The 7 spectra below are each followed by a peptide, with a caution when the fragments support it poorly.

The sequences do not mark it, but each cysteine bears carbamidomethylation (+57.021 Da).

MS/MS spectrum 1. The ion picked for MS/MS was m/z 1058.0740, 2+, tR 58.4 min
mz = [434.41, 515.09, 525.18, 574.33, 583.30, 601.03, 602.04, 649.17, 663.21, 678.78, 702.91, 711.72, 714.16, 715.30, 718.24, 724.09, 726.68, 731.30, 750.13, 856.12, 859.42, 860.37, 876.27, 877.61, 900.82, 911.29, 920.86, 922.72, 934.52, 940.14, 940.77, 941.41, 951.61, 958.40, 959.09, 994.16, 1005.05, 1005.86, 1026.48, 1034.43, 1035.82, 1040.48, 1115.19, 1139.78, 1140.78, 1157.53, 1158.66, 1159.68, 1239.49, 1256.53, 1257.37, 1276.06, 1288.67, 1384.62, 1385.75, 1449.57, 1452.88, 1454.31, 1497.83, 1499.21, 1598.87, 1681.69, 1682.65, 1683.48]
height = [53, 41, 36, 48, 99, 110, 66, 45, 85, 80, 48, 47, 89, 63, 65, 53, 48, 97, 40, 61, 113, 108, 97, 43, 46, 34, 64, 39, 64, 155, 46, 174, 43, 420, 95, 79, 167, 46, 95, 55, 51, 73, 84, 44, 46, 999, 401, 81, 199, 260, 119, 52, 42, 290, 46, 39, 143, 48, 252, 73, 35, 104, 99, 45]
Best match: MMANGILKVPAINVNDSVTK
ID confidence: 0.90
Elemental formula: C91H159N25O28S2
Explained intensity: 60%
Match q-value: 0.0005
Taxon: Homo sapiens
Annotated peaks:
601.03 → b6-17
663.21 → y6
714.16 → b7-17
731.30 → b7
859.42 → b8
876.27 → y8
941.41 → b9-17
958.40 → b9
1157.53 → y11
1158.66 → y11 isotope
1239.49 → b12
1256.53 → y12
1257.37 → y12 isotope
1384.62 → y13
1385.75 → y13 isotope
1452.88 → b14
1497.83 → y14
1681.69 → b16
1682.65 → b16 isotope

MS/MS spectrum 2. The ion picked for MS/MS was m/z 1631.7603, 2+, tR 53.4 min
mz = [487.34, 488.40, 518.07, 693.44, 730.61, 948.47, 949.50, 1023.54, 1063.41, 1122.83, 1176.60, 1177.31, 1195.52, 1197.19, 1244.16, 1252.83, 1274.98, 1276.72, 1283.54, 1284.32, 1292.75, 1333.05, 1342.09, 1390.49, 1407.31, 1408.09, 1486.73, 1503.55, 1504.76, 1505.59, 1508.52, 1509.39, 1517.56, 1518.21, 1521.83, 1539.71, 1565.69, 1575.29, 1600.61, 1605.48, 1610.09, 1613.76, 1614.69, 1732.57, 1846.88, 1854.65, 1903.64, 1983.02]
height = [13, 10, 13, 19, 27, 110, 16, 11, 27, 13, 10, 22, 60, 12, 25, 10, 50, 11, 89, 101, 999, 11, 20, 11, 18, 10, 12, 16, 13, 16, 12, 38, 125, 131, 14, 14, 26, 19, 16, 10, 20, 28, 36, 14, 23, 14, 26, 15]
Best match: (ac)-ADYSTVPPPSSGSAGGGGGGGGGGGVNDAFKDALQR
ID confidence: 0.90
Elemental formula: C136H208N42O52
Explained intensity: 66%
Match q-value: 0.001
Taxon: Homo sapiens
Annotated peaks:
730.61 → y6
948.47 → y8
949.50 → y8 isotope
1063.41 → y9
1177.31 → y10
1195.52 → y28^2
1244.16 → y29^2
1283.54 → y30-18^2
1292.75 → y30^2
1518.21 → y34^2
1846.88 → y21
1903.64 → y22

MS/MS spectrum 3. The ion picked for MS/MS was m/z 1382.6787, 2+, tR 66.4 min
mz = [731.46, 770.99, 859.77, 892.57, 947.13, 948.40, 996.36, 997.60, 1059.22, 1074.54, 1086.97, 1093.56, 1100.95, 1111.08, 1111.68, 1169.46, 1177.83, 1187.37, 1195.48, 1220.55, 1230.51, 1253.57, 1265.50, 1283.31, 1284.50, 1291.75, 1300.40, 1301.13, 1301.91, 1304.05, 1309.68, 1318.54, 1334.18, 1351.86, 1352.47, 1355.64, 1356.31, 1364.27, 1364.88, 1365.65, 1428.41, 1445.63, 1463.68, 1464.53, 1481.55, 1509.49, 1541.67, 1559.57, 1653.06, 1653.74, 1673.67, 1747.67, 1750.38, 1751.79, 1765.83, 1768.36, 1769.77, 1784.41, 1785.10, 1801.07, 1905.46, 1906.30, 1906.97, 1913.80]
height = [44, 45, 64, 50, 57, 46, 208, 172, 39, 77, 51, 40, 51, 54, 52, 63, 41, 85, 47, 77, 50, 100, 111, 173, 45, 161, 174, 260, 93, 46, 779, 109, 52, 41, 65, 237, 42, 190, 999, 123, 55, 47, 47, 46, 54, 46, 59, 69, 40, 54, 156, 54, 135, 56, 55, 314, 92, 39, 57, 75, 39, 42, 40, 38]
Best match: GTTGTQASFLQLFEGDDHKVEQLDK
ID confidence: 0.99
Elemental formula: C120H186N32O43
Explained intensity: 33%
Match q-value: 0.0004
Taxon: Homo sapiens
Annotated peaks:
947.13 → b10-17
996.36 → y8
1187.37 → b12-18
1253.57 → y22^2
1265.50 → y11-18
1283.31 → y11
1284.50 → y11 isotope
1309.68 → b24^2
1352.47 → b13
1463.68 → b14-18
1481.55 → b14
1541.67 → y13-18
1559.57 → y13
1653.74 → b16
1768.36 → b17
1913.80 → y16

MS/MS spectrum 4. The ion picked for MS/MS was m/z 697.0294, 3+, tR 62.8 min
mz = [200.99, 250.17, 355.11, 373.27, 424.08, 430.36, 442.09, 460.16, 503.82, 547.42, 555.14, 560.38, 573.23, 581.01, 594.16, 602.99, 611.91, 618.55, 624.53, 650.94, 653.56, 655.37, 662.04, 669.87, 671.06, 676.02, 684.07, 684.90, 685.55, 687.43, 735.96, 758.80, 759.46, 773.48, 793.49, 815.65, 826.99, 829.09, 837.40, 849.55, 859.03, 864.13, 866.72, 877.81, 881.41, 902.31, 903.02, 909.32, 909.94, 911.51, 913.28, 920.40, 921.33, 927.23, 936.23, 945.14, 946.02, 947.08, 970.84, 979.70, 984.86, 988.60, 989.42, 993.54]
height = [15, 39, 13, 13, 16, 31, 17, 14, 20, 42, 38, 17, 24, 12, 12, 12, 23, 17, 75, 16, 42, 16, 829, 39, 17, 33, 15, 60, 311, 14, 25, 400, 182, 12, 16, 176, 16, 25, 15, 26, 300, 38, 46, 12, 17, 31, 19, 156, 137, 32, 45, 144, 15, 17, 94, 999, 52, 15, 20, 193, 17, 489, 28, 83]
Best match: ISATSIFFESM(ox)PYKLNPK
ID confidence: 0.99
Elemental formula: C97H149N21O28S
Explained intensity: 58%
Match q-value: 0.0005
Taxon: Homo sapiens
Annotated peaks:
430.36 → y7^2
503.82 → y8^2
547.42 → y9^2
573.23 → b6
611.91 → y10^2
685.55 → y11^2
758.80 → y12^2
815.65 → y13^2
849.55 → b8-18
859.03 → y14^2
866.72 → b15^2
909.32 → y15^2
936.23 → y16-18^2
945.14 → y16^2
979.70 → y17-18^2
988.60 → y17^2

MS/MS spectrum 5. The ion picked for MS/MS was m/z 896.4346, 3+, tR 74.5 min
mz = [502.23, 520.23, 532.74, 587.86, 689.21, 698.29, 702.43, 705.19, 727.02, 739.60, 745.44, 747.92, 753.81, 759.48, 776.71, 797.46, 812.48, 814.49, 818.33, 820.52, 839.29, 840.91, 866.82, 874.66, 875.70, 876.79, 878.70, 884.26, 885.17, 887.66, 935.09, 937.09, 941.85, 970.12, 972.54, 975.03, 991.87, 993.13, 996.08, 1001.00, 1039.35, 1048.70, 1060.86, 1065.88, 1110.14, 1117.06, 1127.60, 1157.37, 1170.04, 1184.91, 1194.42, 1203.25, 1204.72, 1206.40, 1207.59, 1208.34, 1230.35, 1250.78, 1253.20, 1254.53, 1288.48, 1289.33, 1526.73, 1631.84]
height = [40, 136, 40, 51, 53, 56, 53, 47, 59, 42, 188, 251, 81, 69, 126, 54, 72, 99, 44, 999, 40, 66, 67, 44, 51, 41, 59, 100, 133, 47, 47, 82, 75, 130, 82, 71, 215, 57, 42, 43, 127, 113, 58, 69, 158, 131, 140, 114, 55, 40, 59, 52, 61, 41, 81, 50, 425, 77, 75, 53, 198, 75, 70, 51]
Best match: EVPEHITEEELKTLMECVSNTAK
ID confidence: 0.90
Elemental formula: C113H187N29O42S2
Explained intensity: 47%
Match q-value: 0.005
Taxon: Homo sapiens
Annotated peaks:
502.23 → y5-18
520.23 → y5
532.74 → b9^2
705.19 → b6
747.92 → y13^2
812.48 → y14^2
814.49 → y21-18^3
820.52 → y21^3
991.87 → y17^2
1039.35 → y9
1048.70 → y18^2
1117.06 → y19^2
1184.91 → b20^2
1230.35 → y21^2
1288.48 → b11-18
1289.33 → b11-18 isotope

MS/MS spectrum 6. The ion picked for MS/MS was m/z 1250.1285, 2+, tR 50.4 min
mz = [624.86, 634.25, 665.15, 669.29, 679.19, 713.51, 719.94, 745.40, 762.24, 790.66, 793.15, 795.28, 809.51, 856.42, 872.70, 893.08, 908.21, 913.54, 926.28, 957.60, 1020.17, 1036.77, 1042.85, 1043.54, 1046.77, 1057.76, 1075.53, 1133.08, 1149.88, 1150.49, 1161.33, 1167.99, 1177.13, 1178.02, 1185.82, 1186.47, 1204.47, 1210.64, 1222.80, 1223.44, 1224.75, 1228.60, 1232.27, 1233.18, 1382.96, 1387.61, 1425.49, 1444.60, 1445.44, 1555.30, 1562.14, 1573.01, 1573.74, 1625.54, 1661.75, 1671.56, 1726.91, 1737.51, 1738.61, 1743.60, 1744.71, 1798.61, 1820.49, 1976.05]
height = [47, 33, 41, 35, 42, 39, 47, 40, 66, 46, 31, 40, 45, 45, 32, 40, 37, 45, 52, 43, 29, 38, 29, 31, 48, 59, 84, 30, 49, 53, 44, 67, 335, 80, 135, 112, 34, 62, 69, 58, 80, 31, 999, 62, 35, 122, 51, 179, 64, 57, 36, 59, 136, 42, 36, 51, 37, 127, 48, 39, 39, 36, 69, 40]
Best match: EAGAGGLSIAVEGPSKAEITFDDHK
ID confidence: 0.90
Elemental formula: C108H171N29O39
Explained intensity: 32%
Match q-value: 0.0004
Taxon: Homo sapiens
Annotated peaks:
762.24 → y6
809.51 → b10-18
926.28 → b11
1075.53 → y9
1177.13 → b24^2
1185.82 → y24^2
1186.47 → y10-17
1387.61 → y12
1444.60 → y13
1445.44 → y13 isotope
1573.74 → y14
1737.51 → b19
1738.61 → b19 isotope

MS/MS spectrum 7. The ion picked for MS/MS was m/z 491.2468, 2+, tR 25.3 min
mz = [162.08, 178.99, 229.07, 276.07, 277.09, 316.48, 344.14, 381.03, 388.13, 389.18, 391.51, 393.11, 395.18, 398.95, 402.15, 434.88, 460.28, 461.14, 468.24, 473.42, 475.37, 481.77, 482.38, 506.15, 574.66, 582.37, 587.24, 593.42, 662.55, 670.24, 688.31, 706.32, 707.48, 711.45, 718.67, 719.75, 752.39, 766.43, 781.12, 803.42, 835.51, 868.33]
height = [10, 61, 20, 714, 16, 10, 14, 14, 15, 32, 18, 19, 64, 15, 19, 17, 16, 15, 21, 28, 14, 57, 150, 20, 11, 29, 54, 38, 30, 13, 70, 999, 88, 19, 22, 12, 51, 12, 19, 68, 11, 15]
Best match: none found

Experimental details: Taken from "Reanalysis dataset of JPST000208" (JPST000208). The material is from Homo sapiens. The proteins had been digested by trypsin. Instrument | LTQ Orbitrap Velos. MS2 resolution: low (0.5 m/z tolerance).